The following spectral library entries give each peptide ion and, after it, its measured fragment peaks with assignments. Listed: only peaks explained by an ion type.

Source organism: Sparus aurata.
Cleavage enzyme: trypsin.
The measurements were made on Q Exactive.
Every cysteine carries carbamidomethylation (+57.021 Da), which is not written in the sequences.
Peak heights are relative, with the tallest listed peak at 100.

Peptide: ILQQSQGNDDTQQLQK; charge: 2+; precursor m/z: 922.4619
129.1024 26 y1-H2O
199.1797 53 a2
227.1747 35 b2
275.1714 34 y2
355.2330 32 b3
516.3126 28 y4
644.3683 30 y5
745.4195 36 y6
1146.5342 100 y10
1274.5931 35 y11
1361.6207 69 y12
1472.6530 39 y13-NH3
1489.6907 32 y13
Confidence: 0.99

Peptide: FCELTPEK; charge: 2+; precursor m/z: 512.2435
74.0601 17 immonium T
84.0443 10 immonium E-H2O
84.0807 15 immonium K-NH3
86.0963 42 immonium L/I
102.0546 13 immonium E
120.0800 100 immonium F
129.1013 17 y1-H2O
130.0853 23 y1-NH3
133.0421 5 immonium C(cam)
147.1116 22 y1
199.1059 4 int(TP)
227.1006 9 int(PE)
258.1425 4 y2-H2O
276.1527 4 y2
280.1094 4 a2
290.0781 5 int(CE)
308.1038 10 b2
373.2049 41 y3
437.1455 4 b3
474.2520 9 y4
587.3344 6 y5
698.3667 4 y6-H2O
716.3759 14 y6
876.4037 8 y7
Confidence: 0.99